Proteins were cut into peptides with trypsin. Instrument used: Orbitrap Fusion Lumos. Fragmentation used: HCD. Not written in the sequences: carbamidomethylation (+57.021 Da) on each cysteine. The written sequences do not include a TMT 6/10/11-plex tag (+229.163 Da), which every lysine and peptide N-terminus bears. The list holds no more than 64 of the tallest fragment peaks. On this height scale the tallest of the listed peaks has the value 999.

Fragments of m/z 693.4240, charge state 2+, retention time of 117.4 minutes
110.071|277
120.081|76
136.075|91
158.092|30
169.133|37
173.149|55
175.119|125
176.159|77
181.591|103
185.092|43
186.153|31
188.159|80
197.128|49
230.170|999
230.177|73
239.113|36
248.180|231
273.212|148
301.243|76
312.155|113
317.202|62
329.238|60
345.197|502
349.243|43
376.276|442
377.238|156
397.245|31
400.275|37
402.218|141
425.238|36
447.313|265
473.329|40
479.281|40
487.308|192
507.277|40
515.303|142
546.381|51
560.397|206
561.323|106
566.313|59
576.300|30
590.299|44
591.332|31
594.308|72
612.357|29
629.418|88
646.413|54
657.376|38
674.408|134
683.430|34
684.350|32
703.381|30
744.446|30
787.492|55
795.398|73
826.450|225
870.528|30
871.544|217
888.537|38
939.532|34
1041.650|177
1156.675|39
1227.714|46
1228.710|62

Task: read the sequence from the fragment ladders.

Precursor m/z = 693.4240, charge = 2+, neutral mass = 1384.833 Da.

y ladder from the C-terminus, baseline water + proton = 19.018:
y1 376.276: +357.258 = K(+229.16)
y2 447.313: +71.037 = A
y3 560.397: +113.084 = L/I
y 871.544: +311.147 = residues left unassigned
y 1041.650: +170.106 = a gap that may be A + V, or G + L/I (this step gives no order)
Subtracting the last y ion from MH+: 344.19 = perhaps D, after taking off the terminal +229.16

Start at 1.007 (a proton) and follow the b series from the N-terminus:
b1 345.197: +344.190 = perhaps D, after taking off the terminal +229.16
b2 402.218: +57.021 = G
b3 515.303: +113.085 = L/I
b4 612.357: +97.054 = P
b6 826.450: +214.093 = a gap that may be D + V (this step gives no order)
b7 939.532: +113.082 = L/I
Final b -> MH+ less water: 428.30 = a gap that may be A + K(+229.16) (this step gives no order)

Partial sequence: <344.190>GLP<214.093>LAK. L is written for L/I.

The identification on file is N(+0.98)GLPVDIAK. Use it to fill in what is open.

344.190 = (+229.16)-N(+0.98) (calculated 344.190)
214.093 = VD (calculated 214.095)
Total: 1384.833 Da calculated, 1384.833 Da from the precursor.

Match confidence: firm
Explained peaks: {"230.170": "cleaved tag", "312.155": "int. PVD", "317.202": "a1", "345.197": "b1", "376.276": "y1", "402.218": "b2", "425.238": "int. LPVD", "447.313": "y2", "487.308": "a3", "515.303": "b3", "560.397": "y3", "612.357": "b4", "826.450": "b6", "871.544": "y6", "939.532": "b7", "1041.650": "y8"}